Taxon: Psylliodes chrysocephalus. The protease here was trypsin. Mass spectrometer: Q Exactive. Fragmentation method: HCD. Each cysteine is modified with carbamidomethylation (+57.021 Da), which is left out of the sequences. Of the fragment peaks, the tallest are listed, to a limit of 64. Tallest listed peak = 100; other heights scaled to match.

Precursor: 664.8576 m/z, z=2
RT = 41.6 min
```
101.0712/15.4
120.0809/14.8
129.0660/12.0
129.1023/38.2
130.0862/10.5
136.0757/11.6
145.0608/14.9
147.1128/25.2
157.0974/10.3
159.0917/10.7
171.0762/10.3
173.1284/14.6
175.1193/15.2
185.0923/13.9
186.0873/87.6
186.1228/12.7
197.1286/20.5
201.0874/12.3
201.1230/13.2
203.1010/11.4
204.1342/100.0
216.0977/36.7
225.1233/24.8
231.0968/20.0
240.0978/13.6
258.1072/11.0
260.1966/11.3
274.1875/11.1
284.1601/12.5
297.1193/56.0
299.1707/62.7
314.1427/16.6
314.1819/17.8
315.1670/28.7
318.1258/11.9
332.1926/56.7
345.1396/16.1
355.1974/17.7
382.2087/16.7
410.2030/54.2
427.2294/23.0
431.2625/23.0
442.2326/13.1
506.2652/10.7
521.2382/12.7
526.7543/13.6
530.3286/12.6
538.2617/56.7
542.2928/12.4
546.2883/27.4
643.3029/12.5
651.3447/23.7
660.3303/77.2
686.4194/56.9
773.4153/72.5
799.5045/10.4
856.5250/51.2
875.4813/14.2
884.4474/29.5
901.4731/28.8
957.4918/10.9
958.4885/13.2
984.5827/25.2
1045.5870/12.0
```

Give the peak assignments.
imm(Q) (101.0712); b2 (145.0608); y1 (175.1193); b3 (216.0977); b4 (345.1396); y4 (530.3286); b7 (643.3029); y6 (686.4194); y7 (799.5045); y8 (856.5250); y9 (984.5827)

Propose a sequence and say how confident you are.
SGAEQGIGVELIR
Est. probability: 90%
Looks chimeric with: QLGQQLNDVQGK, 2+, precursor 664.35. Ions: y1 (147.1128); y2 (204.1342); b3 (299.1707); y3 (332.1926); b4 (427.2294); y4 (431.2625); y5 (546.2883); y6 (660.3303); y7 (773.4153); y8 (901.4731)